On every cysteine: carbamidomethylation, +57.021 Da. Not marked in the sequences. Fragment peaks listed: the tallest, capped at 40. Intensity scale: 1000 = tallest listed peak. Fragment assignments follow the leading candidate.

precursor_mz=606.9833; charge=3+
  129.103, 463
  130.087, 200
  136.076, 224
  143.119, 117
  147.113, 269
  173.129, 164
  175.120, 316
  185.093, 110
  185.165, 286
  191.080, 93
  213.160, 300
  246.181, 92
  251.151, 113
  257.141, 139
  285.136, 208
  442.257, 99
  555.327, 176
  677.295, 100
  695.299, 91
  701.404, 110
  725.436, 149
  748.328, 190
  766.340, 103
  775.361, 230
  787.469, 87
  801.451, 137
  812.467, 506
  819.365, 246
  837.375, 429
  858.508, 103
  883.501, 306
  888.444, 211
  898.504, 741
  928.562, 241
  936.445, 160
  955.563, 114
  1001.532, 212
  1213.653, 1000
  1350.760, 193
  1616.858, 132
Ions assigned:
y1-H2O: 129.10
y1-NH3: 130.09
y1: 147.11
y9++: 442.26
y5: 555.33
b6-H2O: 677.30
b6: 695.30
y7: 725.44
b7-H2O: 748.33
b7: 766.34
y8: 812.47
b8-H2O: 819.37
b8: 837.38
y9: 883.50
b9: 936.45
Call: EDAEHLAAVASGLHSLAK (prob. 90%)
Modifications: none; Elemental formula: C78H127N23O27; Share of listed intensity explained: 38%; Protein: Roadblock/LC7 domain protein (SRIMR7_04630, A0ABY3YV92); Position in protein: 43-60; Species: Streptomyces rimosus

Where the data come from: The biological source of the sample is Streptomyces rimosus subsp. rimosus. Glass-bead lysis in ammonium bicarbonate, trifluoroethanol, DTT/iodoacetamide, trypsin digestion, SepPak cleanup; nanoLC C18 67 min gradient on Q Exactive Plus, data-dependent top 10 HCD; MaxQuant label-free quantification. Sample conditions: material: cells. Proteins were subjected to digestion with trypsin. Fragment m/z values are singly charged equivalents where a charge could be assigned, and as recorded otherwise.